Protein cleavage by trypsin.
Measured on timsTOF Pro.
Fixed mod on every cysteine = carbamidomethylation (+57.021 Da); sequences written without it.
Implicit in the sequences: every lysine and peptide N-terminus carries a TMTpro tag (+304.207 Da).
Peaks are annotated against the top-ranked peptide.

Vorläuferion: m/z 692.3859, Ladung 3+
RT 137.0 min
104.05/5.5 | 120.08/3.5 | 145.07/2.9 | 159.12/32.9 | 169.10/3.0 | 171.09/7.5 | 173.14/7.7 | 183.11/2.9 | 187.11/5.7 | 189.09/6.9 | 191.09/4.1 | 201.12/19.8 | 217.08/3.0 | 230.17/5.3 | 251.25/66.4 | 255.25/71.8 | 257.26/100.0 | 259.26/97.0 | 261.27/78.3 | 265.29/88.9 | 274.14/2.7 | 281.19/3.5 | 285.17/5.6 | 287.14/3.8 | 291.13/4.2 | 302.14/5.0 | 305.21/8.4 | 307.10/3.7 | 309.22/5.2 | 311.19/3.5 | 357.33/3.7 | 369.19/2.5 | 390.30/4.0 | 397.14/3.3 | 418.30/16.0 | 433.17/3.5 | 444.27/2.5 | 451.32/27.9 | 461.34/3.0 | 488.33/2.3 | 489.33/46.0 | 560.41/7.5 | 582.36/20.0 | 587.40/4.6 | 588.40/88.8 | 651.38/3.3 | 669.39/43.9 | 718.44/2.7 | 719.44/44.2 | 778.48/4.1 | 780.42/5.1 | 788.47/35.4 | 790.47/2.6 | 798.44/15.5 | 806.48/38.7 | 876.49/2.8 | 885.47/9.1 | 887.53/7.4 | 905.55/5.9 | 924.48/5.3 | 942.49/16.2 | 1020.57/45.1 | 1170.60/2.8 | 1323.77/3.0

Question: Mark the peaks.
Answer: {"M immonium": 104.05, "internal SV-H2O": 169.10, "internal SV": 187.11, "internal SE": 217.08, "internal SVD": 302.14, "intact tag": 305.21, "a1": 390.30, "b1": 418.30, "internal MSVD": 433.17, "y1": 451.32, "a2": 461.34, "b2": 489.33, "a3": 560.41, "y2": 582.36, "b3": 588.40, "y3-H2O": 651.38, "y3": 669.39, "b4": 719.44, "a5": 778.48, "y4-H2O": 780.42, "b5-H2O": 788.47, "y4": 798.44, "b5": 806.48, "y5": 885.47, "b6-H2O": 887.53, "b6": 905.55, "y6-H2O": 924.48, "y6": 942.49, "b7": 1020.57, "y8": 1170.60}

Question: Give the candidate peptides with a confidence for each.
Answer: LAVMSVDLGSESMK
Conf.: 99%

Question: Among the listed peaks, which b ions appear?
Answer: b1, b2, b3, b4, b5, b6 and b7.

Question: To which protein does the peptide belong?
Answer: Hypoxia up-regulated protein 1 (HYOU1, Q60432), residues 33 to 46; it is shared, with other genes numbering 2.